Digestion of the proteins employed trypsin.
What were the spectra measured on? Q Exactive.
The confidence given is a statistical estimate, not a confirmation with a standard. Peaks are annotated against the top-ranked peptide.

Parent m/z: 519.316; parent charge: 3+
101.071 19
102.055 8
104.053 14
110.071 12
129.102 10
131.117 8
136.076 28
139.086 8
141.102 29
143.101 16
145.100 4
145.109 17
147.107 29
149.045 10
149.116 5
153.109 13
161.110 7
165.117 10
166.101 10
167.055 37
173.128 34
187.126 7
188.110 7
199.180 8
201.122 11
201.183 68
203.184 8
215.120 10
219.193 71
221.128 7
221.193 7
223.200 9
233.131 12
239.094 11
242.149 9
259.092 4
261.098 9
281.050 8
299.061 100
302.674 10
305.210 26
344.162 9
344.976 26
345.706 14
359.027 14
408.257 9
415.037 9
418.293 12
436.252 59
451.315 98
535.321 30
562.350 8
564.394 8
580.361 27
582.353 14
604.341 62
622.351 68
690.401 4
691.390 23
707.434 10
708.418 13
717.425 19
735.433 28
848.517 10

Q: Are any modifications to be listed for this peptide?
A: Yes. What should be reported: an iTRAQ 8-plex tag on the N-terminus and an iTRAQ 8-plex tag on K8.

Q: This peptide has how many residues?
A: Residue count: 8.

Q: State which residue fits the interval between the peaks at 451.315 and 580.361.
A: Measured gap 129.046 versus residue mass 129.043: a match to glutamate (E).

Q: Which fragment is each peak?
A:
* 451.315 = y1 +K(+304.21)
* 580.361 = y2 +E
* 708.418 = y3 +Q
* 436.252 = b1 +(+304.21)-M
* 535.321 = b2 +V
* 622.351 = b3 +S
* 735.433 = b4 +L
* 848.517 = b5 +L
* 562.350 = y2-H2O
* 690.401 = y3-H2O
* 691.390 = y3-NH3
* 345.706 = y3-H2O++
* 604.341 = b3-H2O
* 717.425 = b4-H2O
* 408.257 = a1
* 101.071 = immonium Q
* 102.055 = immonium E
* 104.053 = immonium M
* 305.210 = whole tag

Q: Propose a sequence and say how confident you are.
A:
1. (+304.21)-MVSLLQEK(+304.21): confident

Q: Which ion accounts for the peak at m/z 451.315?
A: The signal at m/z 451.315 corresponds to y1, namely the last residue (K), charge 1+.

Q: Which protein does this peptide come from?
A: Myosin-7B (MHY, B1PF34), residues 880 to 887.